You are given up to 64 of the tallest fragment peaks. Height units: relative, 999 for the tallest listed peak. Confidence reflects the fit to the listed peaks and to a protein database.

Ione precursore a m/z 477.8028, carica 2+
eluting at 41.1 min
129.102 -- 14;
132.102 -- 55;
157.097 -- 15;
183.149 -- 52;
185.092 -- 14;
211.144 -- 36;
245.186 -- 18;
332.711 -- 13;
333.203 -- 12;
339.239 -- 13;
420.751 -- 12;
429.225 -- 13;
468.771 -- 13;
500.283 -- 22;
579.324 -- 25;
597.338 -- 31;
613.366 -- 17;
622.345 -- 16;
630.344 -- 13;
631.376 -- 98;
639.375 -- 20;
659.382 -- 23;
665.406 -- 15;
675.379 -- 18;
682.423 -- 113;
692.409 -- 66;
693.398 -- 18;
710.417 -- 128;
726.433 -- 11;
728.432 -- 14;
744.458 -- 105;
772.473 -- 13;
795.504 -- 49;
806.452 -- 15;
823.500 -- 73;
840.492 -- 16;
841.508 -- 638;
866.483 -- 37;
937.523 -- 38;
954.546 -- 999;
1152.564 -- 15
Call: IPIKNGSLL (70%); or IPKSNGLII (30%)
Identified fragments, assuming the first:
y8: 841.508
b7: 710.417
a7: 682.423
y7: 744.458
y6: 631.376
b8: 823.500
b7-H2O: 692.409
y1: 132.102
a2: 183.149
a8: 795.504
b2: 211.144
int PIKNGS: 597.338
b7-NH3: 693.398
y2: 245.186
y6-H2O: 613.366
int PIK: 339.239

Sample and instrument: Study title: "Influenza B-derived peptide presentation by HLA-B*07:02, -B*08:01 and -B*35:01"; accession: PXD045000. Sample species: Homo sapiens. Sample conditions: strain: C1R.B*07:02; material: B-lymphoblastoid cells; genotype: transfected with HLA-B*07:02; treatment: uninfected; extract: HLA class I peptides immunopurified with W6/32 antibody; fraction: pool 8. Note that the peptides were measured with no protease digestion. Measured on Q Exactive.